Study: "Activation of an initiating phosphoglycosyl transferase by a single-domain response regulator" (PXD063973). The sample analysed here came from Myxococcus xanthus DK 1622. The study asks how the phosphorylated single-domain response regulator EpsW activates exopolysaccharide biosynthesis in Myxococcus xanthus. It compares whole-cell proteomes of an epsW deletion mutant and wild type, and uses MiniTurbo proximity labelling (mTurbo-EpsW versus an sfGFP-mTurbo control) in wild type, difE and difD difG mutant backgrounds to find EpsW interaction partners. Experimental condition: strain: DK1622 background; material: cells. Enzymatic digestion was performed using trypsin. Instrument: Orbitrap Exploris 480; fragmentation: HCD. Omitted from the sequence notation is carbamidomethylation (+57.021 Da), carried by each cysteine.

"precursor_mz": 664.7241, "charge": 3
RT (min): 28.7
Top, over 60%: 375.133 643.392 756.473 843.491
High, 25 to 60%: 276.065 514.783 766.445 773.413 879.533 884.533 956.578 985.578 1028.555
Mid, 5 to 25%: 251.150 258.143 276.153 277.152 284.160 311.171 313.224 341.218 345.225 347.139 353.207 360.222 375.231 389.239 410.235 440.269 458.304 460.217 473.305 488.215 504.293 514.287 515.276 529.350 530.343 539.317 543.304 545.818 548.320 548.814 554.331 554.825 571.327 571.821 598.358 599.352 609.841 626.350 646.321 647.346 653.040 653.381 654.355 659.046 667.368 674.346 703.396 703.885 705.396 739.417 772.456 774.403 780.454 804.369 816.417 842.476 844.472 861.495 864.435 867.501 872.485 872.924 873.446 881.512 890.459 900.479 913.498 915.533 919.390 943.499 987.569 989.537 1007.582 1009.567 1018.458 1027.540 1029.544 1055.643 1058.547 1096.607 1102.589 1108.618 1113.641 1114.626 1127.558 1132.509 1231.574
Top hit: AGVIKEPALQTQINALVAR
ID confidence: 99%
Mods: none | Formula: C88H154N26O26 | Precursor mass error: -1.1 ppm | Bonds covered: 11 of 18 | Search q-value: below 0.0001 | Protein's organism: Myxococcus xanthus | Measured neutral mass: 1991.150 Da | Residues the ladder does not order: A1-I4, K5-E6, P7-A8, V17-R19
Marked peaks: {"y6": 643.392, "y7": 756.473, "y9": 985.578, "b8": 766.445, "b9": 879.533, "y8": 884.533, "b6": 598.358, "y5": 529.350, "b4": 341.218, "y4": 458.304, "b10": 1007.582, "y3": 345.225, "b11-H2O^2+": 545.818, "b11^2+": 554.825, "y10-H2O^2+": 548.320, "y10": 1113.641, "a4": 313.224, "y8-NH3": 867.501, "precursor-NH3^3+": 659.046, "y6-NH3": 626.350, "b9^2+": 440.269, "y10-NH3^2+": 548.814, "b10^2+": 504.293, "b11": 1108.618, "b12-H2O^2+": 609.841, "y10-NH3": 1096.607}